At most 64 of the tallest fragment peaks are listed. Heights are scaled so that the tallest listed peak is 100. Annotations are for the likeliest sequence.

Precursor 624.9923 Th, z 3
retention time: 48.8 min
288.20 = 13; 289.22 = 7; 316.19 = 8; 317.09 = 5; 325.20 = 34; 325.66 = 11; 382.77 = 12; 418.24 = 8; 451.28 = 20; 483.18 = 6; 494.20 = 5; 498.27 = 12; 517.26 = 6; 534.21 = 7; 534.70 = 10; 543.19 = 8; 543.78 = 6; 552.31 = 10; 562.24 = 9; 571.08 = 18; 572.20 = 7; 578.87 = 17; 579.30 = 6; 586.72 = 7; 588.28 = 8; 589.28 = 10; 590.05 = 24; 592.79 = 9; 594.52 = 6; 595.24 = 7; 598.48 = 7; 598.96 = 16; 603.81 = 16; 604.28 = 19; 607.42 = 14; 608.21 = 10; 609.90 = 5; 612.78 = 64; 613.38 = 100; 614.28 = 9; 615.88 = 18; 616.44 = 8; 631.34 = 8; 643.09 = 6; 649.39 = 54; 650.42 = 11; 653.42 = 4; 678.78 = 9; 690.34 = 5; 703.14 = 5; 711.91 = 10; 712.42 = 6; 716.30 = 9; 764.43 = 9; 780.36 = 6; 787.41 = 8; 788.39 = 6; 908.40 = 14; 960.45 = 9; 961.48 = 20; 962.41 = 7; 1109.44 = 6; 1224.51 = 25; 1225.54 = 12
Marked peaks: 451.28 = y1 +K[+304.2071] | 552.31 = y2 +T | 649.39 = y3 +P | 325.20 = y3++ | 764.43 = y4 +D | 382.77 = y4++ | 483.18 = y6++ +SN | 418.24 = b1 +[+304.2071]-L | 780.36 = b4 +SDC[+57.0215] | 908.40 = b5 +Q | 498.27 = b6++ +S | 1109.44 = b7 +N | 1224.51 = b8 +D | 612.78 = b8++ | 711.91 = b10++ +PT | 631.34 = y3-H2O | 603.81 = b8-H2O++ | 650.42 = y3 M+1 | 1225.54 = b8 M+1
Matches:
  [+304.2071]-LSDC[+57.0215]QSNDPTK[+304.2071]: very high
Elemental formula: C65[13C]14H131N17[15N]4O28S; Monoisotopic mass: 1871.9544 Da; Mass error: +0.3 ppm; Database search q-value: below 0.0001; Species: Streptomyces formicae; Order not shown by the fragments: S2-C4

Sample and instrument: Species of origin: Streptomyces formicae. Sample details: material: whole-cell biomass; medium: SFM agar; time: 5 days growth. Protease: trypsin. How were the spectra acquired? On Orbitrap Eclipse, using CID. Low-resolution MS/MS; allow 0.5 m/z on fragment masses.